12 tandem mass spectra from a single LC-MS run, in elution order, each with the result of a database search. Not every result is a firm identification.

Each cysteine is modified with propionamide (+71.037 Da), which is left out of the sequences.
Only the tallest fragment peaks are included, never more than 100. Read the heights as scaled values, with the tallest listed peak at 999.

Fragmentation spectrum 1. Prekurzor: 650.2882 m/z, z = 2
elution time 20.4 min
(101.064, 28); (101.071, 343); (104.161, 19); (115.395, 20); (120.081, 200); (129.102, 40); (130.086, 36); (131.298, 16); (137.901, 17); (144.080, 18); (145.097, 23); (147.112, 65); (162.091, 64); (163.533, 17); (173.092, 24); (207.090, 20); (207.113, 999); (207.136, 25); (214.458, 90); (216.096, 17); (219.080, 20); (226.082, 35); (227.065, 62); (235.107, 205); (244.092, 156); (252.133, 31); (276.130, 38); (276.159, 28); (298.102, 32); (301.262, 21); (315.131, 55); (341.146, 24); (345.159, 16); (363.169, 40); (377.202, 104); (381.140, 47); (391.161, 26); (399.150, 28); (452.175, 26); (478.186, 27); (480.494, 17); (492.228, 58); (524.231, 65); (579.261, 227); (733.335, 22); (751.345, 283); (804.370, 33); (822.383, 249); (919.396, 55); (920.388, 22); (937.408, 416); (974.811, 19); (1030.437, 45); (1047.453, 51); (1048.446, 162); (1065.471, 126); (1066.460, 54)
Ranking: no peptide assigned
Precursor neutral mass: 1298.562 Da

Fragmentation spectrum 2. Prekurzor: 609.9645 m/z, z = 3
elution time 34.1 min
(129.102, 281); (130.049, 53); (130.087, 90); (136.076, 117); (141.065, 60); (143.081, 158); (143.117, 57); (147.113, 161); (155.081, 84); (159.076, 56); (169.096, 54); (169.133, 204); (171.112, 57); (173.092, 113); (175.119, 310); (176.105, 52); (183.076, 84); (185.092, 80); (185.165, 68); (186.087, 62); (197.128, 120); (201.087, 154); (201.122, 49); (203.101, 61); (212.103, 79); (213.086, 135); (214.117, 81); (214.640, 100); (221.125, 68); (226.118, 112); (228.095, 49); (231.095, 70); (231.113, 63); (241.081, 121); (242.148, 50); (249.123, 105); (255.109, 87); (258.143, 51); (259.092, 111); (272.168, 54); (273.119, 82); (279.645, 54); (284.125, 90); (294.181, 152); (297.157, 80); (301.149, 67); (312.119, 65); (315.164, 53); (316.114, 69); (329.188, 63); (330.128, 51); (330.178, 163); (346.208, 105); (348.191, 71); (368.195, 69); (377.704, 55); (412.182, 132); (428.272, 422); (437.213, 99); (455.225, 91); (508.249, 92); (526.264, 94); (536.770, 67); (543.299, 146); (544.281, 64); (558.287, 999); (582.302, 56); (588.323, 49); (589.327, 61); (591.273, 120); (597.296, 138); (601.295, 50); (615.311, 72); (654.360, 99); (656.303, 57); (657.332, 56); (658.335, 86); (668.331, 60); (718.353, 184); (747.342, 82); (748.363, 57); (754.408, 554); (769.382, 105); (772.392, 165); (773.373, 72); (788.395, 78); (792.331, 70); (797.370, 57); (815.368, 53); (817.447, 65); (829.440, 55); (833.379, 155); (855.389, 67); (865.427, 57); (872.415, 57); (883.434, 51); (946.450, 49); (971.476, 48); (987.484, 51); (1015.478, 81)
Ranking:
1. AAATASAAAEEEPVPDAQK selected as M+1 (0.99)
Formula: C76H123N21O31 | Calculated mass: 1825.8694 Da | Precursor neutral mass: 1826.872 Da (M+1 peak)
Matched peaks: 129.102: y1-H2O | 130.087: y1-NH3 | 143.081: b2 | 147.113: y1 | 214.117: b3 | 258.143: y2-NH3 | 279.645: y5 2+ | 284.125: PDA internal | 294.181: PVP internal | 297.157: b4-H2O | 301.149: ASAA internal | 312.119: AEE-H2O internal | 315.164: b4 | 329.188: y6 2+ | 330.128: AEE internal | 346.208: y3 | 368.195: b5-H2O | 377.704: y7 2+ | 412.182: PDAQ internal | 455.225: b6-H2O | 526.264: b7-H2O | 544.281: b7 | 558.287: y5 | 597.296: b8-H2O | 615.311: b8 | 668.331: b9-H2O | 748.363: y15-NH3 2+ | 754.408: y7 | 797.370: b10-H2O | 865.427: y8-H2O | 883.434: y8

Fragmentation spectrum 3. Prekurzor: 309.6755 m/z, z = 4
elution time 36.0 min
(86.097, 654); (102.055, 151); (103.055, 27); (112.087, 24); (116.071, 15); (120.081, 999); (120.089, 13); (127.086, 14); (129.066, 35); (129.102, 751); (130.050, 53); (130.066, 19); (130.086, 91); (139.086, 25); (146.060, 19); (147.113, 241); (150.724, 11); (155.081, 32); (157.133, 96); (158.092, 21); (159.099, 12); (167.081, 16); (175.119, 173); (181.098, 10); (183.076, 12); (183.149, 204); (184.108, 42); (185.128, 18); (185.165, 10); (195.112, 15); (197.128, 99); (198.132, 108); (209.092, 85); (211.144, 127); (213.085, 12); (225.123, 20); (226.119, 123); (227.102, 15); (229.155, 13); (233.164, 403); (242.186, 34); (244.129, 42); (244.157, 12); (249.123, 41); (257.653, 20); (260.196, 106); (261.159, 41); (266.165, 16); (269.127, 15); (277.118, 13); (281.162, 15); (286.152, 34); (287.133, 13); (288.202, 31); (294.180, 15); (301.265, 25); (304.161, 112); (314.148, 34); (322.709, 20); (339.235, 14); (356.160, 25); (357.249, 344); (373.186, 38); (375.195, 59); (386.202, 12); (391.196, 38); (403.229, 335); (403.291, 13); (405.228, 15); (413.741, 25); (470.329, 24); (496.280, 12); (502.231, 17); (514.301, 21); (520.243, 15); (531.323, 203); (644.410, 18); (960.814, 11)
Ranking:
1. DKFEALKVER selected as M+1 (0.98)
Formula: C55H91N15O17 | Calculated mass: 1233.6717 Da | From protein: Polyadenylate-binding protein (PANT1444_LOCUS11531, A0A7S0ETD6) | Precursor neutral mass: 1234.673 Da (M+1 peak)
Matched peaks: 86.097: immonium L/I | 102.055: immonium E | 112.087: immonium R-NH3 | 120.081: immonium F | 157.133: AL-CO internal | 158.092: y1-NH3 | 175.119: y1 | 185.128: AL internal | 226.119: b2-H2O | 227.102: b2-NH3 | 242.186: LK internal | 244.129: b2 | 249.123: FE-CO internal | 257.653: y4-NH3 2+ | 266.165: y4 2+ | 277.118: FE internal | 286.152: y2-H2O | 287.133: y2-NH3 | 304.161: y2 | 322.709: y5 2+ | 373.186: b3-H2O | 386.202: y3-NH3 | 391.196: b3 | 403.229: y3 | 413.741: y7-H2O 2+ | 496.280: y8 2+ | 502.231: b4-H2O | 514.301: y4-NH3 | 520.243: b4 | 531.323: y4 | 644.410: y5

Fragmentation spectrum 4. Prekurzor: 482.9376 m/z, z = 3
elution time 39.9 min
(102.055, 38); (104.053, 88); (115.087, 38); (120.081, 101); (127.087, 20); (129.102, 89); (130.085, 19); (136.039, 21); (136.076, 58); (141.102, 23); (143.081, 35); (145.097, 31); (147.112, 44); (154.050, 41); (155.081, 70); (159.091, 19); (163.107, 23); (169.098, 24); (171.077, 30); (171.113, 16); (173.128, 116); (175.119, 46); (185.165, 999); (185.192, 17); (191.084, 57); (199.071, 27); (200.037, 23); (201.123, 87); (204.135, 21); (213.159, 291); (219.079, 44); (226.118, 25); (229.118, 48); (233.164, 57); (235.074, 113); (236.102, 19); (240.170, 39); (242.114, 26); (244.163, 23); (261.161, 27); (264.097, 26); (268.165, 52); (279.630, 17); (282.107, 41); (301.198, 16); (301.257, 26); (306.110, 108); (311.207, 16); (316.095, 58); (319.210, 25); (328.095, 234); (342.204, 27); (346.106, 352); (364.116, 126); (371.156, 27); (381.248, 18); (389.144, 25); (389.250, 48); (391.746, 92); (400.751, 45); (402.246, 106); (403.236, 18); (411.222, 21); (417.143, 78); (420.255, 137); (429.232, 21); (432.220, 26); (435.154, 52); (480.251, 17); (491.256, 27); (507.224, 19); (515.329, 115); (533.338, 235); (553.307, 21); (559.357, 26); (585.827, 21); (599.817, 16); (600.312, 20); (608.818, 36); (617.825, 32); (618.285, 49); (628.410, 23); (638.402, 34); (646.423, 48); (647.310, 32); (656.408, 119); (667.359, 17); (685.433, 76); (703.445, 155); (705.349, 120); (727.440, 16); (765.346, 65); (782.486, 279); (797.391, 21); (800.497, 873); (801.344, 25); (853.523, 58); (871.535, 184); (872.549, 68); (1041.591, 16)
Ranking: none found
Precursor neutral mass: 1445.791 Da

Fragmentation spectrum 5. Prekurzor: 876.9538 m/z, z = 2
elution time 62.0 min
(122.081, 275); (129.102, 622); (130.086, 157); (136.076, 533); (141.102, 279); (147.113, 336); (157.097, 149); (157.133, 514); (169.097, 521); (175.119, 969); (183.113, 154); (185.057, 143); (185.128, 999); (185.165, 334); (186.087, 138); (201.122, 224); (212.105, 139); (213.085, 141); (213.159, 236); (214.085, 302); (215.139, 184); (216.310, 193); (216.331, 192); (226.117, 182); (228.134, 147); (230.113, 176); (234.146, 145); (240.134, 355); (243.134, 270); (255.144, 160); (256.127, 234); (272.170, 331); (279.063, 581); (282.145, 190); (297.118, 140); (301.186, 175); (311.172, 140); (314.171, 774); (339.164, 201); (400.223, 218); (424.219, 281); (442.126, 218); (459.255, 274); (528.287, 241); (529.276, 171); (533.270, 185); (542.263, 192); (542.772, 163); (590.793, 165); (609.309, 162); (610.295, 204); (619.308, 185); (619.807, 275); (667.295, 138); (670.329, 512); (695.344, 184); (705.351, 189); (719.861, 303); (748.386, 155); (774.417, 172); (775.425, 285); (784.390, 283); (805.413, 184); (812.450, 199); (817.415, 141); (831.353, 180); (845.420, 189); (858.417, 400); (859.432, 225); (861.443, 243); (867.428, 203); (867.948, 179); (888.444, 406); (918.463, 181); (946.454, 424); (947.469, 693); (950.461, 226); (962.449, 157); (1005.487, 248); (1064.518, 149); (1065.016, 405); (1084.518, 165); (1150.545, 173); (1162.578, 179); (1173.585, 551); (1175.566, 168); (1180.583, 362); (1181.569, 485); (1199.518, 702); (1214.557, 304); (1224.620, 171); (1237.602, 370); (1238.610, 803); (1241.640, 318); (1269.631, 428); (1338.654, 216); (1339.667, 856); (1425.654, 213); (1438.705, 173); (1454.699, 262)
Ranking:
1. ALEVTGPHGDFVQGAPR selected as M+2 (0.99)
Formula: C77H119N23O24 | Calculated mass: 1749.8798 Da | From protein: CSD domain-containing protein (PANT1444_LOCUS8356, A0A7S0EH47) | Precursor neutral mass: 1751.893 Da (M+2 peak)
Matched peaks: 157.133: a2 | 175.119: y1 | 185.128: b2 | 226.117: GAP internal | 255.144: y2-NH3 | 256.127: TGP internal | 272.170: y2 | 314.171: b3 | 400.223: y4 | 528.287: y5 | 533.270: y10-H2O 2+ | 542.263: y10 2+ | 590.793: y11 2+ | 610.295: y12-H2O 2+ | 619.308: y12 2+ | 619.807: y12 2+ isotope | 774.417: y7 | 775.425: y7 isotope | 805.413: b8 | 867.428: precursor-NH3 2+ | 1162.578: y11-H2O | 1180.583: y11 | 1237.602: y12 | 1238.610: y12 isotope | 1338.654: y13 | 1339.667: y13 isotope

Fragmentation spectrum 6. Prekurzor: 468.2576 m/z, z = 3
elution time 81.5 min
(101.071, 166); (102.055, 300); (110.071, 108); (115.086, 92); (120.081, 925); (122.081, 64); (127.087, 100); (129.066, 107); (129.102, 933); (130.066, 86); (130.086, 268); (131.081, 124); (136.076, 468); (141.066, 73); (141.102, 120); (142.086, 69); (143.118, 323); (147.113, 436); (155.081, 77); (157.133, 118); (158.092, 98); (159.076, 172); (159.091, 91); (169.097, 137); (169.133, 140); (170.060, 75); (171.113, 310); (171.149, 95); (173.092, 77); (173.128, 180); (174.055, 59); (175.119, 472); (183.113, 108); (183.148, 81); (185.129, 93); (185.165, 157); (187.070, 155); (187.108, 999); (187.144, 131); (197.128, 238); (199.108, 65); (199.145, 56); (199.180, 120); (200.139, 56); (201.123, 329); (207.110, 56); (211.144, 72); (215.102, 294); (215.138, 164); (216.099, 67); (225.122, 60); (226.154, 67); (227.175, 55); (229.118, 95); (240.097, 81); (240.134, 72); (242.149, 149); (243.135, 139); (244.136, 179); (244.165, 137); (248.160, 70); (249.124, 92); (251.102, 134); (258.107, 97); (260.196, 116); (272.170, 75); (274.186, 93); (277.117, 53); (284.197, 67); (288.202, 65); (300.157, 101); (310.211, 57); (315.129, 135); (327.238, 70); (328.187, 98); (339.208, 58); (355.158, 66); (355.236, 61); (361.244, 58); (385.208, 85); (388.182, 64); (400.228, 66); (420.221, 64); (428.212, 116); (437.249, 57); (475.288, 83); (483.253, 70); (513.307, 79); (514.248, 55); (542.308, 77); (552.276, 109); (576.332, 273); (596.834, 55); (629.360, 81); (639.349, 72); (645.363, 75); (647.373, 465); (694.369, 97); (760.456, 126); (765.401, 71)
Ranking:
1. DVLGEQIATNTLK selected as M+1 (0.99)
Formula: C60H104N16O22 | Calculated mass: 1400.7511 Da | Precursor neutral mass: 1401.751 Da (M+1 peak)
Matched peaks: 101.071: immonium Q | 102.055: immonium E | 129.102: y1-H2O | 130.086: y1-NH3 | 147.113: y1 | 187.108: a2 | 215.102: b2 | 260.196: y2 | 300.157: LGE internal | 315.129: GEQ internal | 328.187: b3 | 361.244: y3 | 385.208: b4 | 388.182: ATNT internal | 428.212: LGEQ internal | 475.288: y4 | 514.248: b5 | 576.332: y5 | 629.360: y6-H2O | 647.373: y6 | 760.456: y7

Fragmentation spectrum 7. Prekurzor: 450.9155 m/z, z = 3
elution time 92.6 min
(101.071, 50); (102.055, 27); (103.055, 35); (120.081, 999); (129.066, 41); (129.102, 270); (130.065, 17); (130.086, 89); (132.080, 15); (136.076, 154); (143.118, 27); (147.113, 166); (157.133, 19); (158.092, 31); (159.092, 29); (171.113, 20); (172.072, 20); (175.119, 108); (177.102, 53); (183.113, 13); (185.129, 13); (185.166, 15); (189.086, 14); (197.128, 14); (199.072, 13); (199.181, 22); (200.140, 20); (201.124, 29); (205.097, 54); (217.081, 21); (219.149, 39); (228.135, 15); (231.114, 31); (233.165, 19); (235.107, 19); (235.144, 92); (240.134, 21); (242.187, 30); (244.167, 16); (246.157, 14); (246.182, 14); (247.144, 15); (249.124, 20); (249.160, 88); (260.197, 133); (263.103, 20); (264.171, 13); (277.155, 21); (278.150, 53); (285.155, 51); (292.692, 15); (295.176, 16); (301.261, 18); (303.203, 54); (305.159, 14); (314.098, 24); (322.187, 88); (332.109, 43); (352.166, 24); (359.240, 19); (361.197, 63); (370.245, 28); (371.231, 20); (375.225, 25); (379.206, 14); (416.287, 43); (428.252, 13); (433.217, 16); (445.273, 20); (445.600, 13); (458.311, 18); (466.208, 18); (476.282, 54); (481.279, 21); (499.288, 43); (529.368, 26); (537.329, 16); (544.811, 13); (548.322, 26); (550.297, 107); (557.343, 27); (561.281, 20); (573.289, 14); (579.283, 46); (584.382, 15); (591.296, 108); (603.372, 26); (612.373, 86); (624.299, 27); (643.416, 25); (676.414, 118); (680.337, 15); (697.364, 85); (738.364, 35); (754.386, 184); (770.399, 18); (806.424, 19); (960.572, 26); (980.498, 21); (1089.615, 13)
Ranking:
1. AGLKELFDTDLK selected as M+1 (0.99)
Formula: C61H100N14O20 | Calculated mass: 1348.7238 Da | From protein: ABC1 atypical kinase-like domain-containing protein (PANT1444_LOCUS1696, A0A7S0E079) | Precursor neutral mass: 1349.725 Da (M+1 peak)
Matched peaks: 101.071: a2 | 102.055: immonium E | 120.081: immonium F | 129.066: b2 | 129.102: y1-H2O | 130.086: y1-NH3 | 147.113: y1 | 242.187: y2-H2O | 260.197: y2 | 314.098: DTD-H2O internal | 332.109: DTD internal | 370.245: b4 | 371.231: LKE internal | 375.225: y3 | 428.252: GLKE internal | 481.279: b5-H2O | 499.288: b5 | 573.289: y5-H2O | 591.296: y5 | 612.373: b6 | 738.364: y6 | 980.498: y8

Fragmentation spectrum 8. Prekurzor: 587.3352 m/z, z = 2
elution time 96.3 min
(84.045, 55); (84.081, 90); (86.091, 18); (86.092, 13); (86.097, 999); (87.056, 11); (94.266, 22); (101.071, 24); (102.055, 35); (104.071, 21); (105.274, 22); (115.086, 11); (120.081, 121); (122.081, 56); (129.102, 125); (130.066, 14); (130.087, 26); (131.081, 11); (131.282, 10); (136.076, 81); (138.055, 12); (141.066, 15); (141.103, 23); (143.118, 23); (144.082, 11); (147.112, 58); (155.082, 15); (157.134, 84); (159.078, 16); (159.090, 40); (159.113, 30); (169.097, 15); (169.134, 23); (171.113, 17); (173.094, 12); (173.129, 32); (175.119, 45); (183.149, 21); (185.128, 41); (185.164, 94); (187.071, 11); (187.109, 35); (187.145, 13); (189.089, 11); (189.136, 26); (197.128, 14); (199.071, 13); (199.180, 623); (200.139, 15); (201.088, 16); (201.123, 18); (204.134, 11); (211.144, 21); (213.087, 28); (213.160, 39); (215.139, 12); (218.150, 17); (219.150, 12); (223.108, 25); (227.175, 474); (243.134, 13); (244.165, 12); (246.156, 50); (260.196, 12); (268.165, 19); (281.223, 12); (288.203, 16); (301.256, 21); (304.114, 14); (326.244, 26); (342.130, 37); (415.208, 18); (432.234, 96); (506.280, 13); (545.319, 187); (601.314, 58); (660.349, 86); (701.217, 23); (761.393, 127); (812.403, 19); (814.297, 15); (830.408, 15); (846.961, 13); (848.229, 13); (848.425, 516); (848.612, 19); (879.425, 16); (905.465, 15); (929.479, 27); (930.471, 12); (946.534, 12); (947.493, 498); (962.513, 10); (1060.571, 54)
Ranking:
1. ILVSTDIWGR(me) (0.85)
Formula: C54H88N14O15 | Calculated mass: 1172.6554 Da | Precursor neutral mass: 1172.656 Da
Matched peaks: 86.097: immonium L/I | 159.090: immonium W | 159.113: VS-CO internal | 169.097: VS-H2O internal | 185.164: LV-CO internal | 187.109: VS internal | 189.136: y1 | 199.180: a2 | 213.160: LV internal | 227.175: b2 | 246.156: y2 | 304.114: STD internal | 326.244: b3 | 415.208: y3-NH3 | 432.234: y3 | 545.319: y4 | 660.349: y5 | 761.393: y6 | 830.408: y7-H2O | 848.425: y7 | 929.479: y8-H2O | 930.471: y8-NH3 | 947.493: y8 | 1060.571: y9

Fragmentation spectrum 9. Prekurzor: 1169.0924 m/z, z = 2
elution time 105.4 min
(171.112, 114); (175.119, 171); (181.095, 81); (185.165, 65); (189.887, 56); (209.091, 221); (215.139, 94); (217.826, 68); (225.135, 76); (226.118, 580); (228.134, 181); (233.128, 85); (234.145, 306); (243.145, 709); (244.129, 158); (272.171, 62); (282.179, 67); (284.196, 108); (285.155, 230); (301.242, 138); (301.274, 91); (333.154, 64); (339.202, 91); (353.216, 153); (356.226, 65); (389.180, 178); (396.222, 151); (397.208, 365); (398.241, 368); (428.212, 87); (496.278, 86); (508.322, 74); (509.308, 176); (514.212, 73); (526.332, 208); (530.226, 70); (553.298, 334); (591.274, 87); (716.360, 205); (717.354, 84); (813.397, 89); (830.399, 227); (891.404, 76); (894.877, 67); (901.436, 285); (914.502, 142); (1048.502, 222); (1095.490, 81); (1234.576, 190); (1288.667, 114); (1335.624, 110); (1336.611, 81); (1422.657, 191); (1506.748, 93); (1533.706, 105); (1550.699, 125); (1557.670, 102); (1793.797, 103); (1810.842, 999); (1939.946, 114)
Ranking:
1. IGINKPYQSTWFANYGVYSK selected as M+1 (0.99)
Formula: C111H158N26O30 | Calculated mass: 2335.1637 Da | From protein: Small ribosomal subunit protein uS3c (rps3, A0A891ZMS3) | Precursor neutral mass: 2336.170 Da (M+1 peak)
Matched peaks: 171.112: b2 | 228.134: IN internal | 234.145: y2 | 243.145: NK internal | 284.196: b3 | 285.155: GIN internal | 333.154: FAN internal | 356.226: INK internal | 389.180: PYQ internal | 397.208: y3 | 398.241: b4 | 496.278: y4 | 508.322: b5-H2O | 509.308: b5-NH3 | 526.332: b5 | 553.298: y5 | 716.360: y6 | 830.399: y7 | 901.436: y8 | 914.502: b8 | 1048.502: y9 | 1234.576: y10 | 1288.667: b11 | 1335.624: y11 | 1422.657: y12 | 1506.748: b13 | 1533.706: y13-NH3 | 1550.699: y13 | 1793.797: y15-NH3 | 1810.842: y15 | 1939.946: b17

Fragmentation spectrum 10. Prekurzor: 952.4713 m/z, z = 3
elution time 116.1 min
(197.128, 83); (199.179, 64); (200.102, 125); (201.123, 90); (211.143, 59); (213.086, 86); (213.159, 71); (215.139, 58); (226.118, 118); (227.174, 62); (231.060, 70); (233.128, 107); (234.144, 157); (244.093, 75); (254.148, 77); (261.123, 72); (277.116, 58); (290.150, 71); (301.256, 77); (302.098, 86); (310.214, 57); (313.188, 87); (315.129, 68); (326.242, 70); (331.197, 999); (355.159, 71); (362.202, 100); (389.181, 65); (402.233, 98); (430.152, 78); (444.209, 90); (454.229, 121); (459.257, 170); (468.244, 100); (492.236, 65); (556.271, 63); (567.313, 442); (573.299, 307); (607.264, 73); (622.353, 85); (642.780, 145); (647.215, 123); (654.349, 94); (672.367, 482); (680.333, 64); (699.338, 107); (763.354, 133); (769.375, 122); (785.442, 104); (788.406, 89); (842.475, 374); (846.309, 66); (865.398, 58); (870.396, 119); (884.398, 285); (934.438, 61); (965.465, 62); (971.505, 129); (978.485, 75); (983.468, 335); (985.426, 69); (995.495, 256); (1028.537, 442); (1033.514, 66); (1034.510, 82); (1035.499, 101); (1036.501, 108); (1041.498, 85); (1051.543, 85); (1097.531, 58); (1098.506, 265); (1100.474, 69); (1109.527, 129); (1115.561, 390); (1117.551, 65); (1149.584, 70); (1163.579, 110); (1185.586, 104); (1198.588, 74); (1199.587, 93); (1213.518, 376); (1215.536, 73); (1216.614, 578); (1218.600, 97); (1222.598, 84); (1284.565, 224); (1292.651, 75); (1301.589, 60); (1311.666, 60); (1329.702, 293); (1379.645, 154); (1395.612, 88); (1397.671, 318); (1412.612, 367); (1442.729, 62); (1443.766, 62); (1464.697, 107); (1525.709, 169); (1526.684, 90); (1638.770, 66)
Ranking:
1. LPQEVSDDVDDAQLLTSGEGIVNGAPSK selected as M+1 (0.90)
2. PLQEVSDDVDDAQLLTSGEGIVNGAPSK selected as M+1 (0.05)
Two adjacent residues could be the other way round.
Formula: C120H196N32O48 | Calculated mass: 2853.3880 Da | From protein: DNA damage-binding protein 1 (PANT1444_LOCUS1173, A0A7S0DXL6) | Precursor neutral mass: 2854.392 Da (M+1 peak)
Matched peaks under the best match: 197.128: LT-H2O internal | 199.179: LL-CO internal | 200.102: AQ internal | 211.143: b2 | 213.159: IV internal | 215.139: LT internal | 226.118: PQ internal | 227.174: LL internal | 231.060: DD internal | 234.144: y2 | 244.093: GEG internal | 302.098: DDA internal | 313.188: y3-H2O | 315.129: DAQ internal | 331.197: y3 | 355.159: PQE internal | 402.233: y4 | 444.209: QEVS internal | 454.229: PQEV internal | 459.257: y5 | 468.244: b4 | 556.271: y6-NH3 | 567.313: b5 | 573.299: y6 | 654.349: b6 | 672.367: y7 | 769.375: b7 | 785.442: y8 | 842.475: y9 | 884.398: b8 | 965.465: b9-H2O | 971.505: y10 | 983.468: b9 | 1028.537: y11 | 1034.510: y21-H2O 2+ | 1098.506: b10 | 1115.561: y12 | 1185.586: y24-NH3 2+ | 1198.588: y13-H2O | 1199.587: y13-NH3 | 1213.518: b11 | 1216.614: y13 | 1284.565: b12 | 1311.666: y14-H2O | 1329.702: y14 | 1395.612: b13-NH3 | 1412.612: b13 | 1525.709: b14 | 1638.770: b15

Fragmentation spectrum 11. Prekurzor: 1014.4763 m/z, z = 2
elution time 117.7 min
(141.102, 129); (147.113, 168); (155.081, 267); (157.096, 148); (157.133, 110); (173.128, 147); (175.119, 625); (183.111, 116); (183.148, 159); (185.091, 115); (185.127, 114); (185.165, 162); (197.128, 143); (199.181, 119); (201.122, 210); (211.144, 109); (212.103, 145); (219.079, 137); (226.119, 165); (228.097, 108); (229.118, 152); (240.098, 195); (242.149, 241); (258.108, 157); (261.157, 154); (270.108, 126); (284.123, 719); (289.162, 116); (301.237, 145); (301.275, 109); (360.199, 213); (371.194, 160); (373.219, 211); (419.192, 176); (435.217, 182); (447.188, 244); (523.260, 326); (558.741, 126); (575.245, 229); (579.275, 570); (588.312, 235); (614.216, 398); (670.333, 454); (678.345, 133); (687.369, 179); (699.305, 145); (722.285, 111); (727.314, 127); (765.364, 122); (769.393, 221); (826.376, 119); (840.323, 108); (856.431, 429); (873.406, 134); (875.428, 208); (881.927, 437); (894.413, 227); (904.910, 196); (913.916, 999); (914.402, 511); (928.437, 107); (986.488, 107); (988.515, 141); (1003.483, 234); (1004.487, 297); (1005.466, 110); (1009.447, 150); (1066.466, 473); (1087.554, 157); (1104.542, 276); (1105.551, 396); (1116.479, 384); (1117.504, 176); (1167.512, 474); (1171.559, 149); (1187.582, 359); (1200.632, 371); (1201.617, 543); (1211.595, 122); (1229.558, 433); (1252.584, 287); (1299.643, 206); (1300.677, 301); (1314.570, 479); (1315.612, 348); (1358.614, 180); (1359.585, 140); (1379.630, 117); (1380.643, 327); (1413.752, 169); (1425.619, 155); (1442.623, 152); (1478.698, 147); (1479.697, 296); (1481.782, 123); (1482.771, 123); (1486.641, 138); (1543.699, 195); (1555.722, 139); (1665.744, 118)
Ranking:
1. LSPGEYQM(ox)TFSVFYANR selected as M+2 (0.95)
Formula: C92H132N22O28S | Calculated mass: 2024.9302 Da | Precursor neutral mass: 2026.938 Da (M+2 peak)
Matched peaks: 173.128: a2 | 175.119: y1 | 183.111: b2-H2O | 201.122: b2 | 289.162: y2 | 360.199: y3 | 523.260: y4 | 670.333: y5 | 769.393: y6 | 856.431: y7 | 904.910: y15-NH3 2+ | 986.488: y8-NH3 | 1003.483: y8 | 1004.487: y8 isotope | 1104.542: y9 | 1105.551: y9 isotope | 1187.582: y10-CH4SO | 1379.630: y11 | 1380.643: y11 isotope | 1478.698: y12-CH4SO | 1479.697: y12-CH4SO isotope | 1486.641: b13-NH3

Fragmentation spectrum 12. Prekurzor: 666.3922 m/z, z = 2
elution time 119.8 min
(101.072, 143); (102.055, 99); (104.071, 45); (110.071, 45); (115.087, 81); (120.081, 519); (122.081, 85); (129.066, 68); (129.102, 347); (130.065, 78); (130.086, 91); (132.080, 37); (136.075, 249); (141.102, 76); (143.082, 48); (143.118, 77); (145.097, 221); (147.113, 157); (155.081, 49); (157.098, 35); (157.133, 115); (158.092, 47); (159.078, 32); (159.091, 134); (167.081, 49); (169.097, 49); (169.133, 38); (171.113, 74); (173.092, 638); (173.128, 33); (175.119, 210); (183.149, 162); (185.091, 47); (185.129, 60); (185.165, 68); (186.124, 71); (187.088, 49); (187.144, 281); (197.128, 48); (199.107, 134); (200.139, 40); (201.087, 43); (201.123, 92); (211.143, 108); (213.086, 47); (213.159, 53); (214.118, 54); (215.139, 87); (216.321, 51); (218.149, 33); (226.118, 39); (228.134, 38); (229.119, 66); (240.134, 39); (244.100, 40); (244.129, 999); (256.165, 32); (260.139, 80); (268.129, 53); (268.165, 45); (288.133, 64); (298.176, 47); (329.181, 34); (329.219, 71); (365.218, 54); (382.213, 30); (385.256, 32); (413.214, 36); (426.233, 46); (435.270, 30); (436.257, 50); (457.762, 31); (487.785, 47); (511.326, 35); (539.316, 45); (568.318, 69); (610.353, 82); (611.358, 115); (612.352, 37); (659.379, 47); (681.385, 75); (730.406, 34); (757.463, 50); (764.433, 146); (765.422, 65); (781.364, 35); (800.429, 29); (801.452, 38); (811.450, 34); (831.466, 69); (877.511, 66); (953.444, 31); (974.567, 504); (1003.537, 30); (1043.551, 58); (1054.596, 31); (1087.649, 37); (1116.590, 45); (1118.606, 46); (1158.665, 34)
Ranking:
1. TAALPLSQLAAFK selected as M+1 (0.98)
Formula: C62H103N15O17 | Calculated mass: 1329.7656 Da | From protein: AMP-dependent synthetase/ligase domain-containing protein (PANT1444_LOCUS17848, A0A7S0NBT8) | Precursor neutral mass: 1330.770 Da (M+1 peak)
Matched peaks: 101.072: immonium Q | 120.081: immonium F | 129.102: y1-H2O | 130.086: y1-NH3 | 145.097: a2 | 147.113: y1 | 155.081: b2-H2O | 173.092: b2 | 226.118: b3-H2O | 244.129: b3 | 256.165: AAL internal | 298.176: PLS internal | 329.181: LSQ internal | 365.218: y3 | 426.233: PLSQ internal | 436.257: y4 | 487.785: y9 2+ | 539.316: PLSQL internal | 610.353: PLSQLA internal | 611.358: PLSQLA internal isotope | 764.433: y7 | 877.511: y8 | 974.567: y9 | 1087.649: y10

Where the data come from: Sample conditions: method: Q Exactive HF. enzyme=trypsin. Fragmentation was done with HCD.